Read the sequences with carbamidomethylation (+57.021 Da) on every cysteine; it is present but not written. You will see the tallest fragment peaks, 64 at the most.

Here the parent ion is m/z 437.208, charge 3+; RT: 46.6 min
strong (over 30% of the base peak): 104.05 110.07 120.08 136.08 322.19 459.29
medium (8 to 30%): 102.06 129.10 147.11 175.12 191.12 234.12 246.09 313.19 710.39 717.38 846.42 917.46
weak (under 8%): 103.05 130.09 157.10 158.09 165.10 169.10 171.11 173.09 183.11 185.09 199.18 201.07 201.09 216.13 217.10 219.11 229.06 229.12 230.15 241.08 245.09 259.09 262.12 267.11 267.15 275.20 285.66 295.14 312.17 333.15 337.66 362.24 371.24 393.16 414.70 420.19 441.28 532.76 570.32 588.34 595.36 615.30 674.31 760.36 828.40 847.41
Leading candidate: MNFAEEEPSKK - 99%
Modified residues: none; Monoisotopic mass: 1308.6020 Da; Bonds covered: 9 of 10; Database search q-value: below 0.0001; Organism: Mus musculus; Observed mass: 1308.602 Da; Residues the ladder does not order: M1-N2
Fragment matches: 147.11: y1; 275.20: y2; 362.24: y3; 459.29: y4; 230.15: y4 2+; 588.34: y5; 717.38: y6; 846.42: y7; 917.46: y8; 532.76: y9 2+; 246.09: b2; 393.16: b3; 129.10: y1-H2O; 130.09: y1-NH3; 441.28: y4-H2O; 570.32: y5-H2O; 285.66: y5-H2O 2+; 828.40: y7-H2O; 414.70: y7-H2O 2+; 229.06: b2-NH3; 157.10: internal-PS-CO; 173.09: internal-AE-CO; 185.09: internal-PS; 191.12: internal-FA-CO; 201.09: internal-AE; 216.13: internal-SK; 219.11: internal-FA; 234.12: internal-NF-CO; 241.08: internal-EE-H2O; 259.09: internal-EE; 262.12: internal-NF; 313.19: internal-PSK; 102.06: imm E; 104.05: imm M; 120.08: imm F

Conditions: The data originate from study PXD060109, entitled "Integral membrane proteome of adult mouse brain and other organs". Species sampled: Mus musculus. Sample details: genotype: wild type; material: kidney; extract: integral membrane fraction (carbonate-extracted); time: adult. The digest was prepared with trypsin.